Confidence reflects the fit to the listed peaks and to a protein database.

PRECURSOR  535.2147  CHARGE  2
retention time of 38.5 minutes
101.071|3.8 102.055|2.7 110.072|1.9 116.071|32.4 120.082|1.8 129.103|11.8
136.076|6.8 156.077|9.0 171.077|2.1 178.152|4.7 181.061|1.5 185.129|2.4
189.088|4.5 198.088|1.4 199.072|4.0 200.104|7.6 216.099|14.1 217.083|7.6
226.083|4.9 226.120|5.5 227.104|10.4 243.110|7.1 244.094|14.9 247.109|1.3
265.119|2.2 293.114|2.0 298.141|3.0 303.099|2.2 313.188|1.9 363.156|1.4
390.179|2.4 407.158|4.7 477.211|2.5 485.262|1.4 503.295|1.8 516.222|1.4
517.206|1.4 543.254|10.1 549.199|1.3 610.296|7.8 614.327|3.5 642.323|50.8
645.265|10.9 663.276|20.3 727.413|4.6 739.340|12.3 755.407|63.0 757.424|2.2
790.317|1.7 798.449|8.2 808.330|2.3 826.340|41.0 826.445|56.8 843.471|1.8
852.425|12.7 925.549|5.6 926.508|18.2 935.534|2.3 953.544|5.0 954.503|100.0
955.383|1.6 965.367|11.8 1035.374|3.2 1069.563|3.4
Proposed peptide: NEYEGSFSH
Confidence in the match: 99%
Mods: none
Formula: C46H60N12O18
Mass error: -0.0 ppm
Intensity explained: 23%
Cleavages seen: 7 of 8
Protein: Zinc finger protein 655 (ZNF655, Q8N720)
Neutral mass: 1068.415 Da
Labelled peaks: 156.077 [y1]; 243.110 [y2]; 390.179 [y3]; 477.211 [y4]; 663.276 [y6]; 826.340 [y7]; 955.383 [y8]; 244.094 [b2]; 407.158 [b3]; 516.222 [y5-H2O]; 645.265 [y6-H2O]; 808.330 [y7-H2O]; 226.083 [b2-H2O]; 216.099 [a2]; 102.055 [immonium E]; 110.072 [immonium H]; 120.082 [immonium F]; 136.076 [immonium Y]

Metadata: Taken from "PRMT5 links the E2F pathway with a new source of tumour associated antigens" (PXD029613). The biological source of the sample is Homo sapiens. Conditions of this sample: strain: HCT116; material: colon cancer cells. Note that the peptides were measured with no protease digestion. Instrument = Orbitrap Fusion Lumos.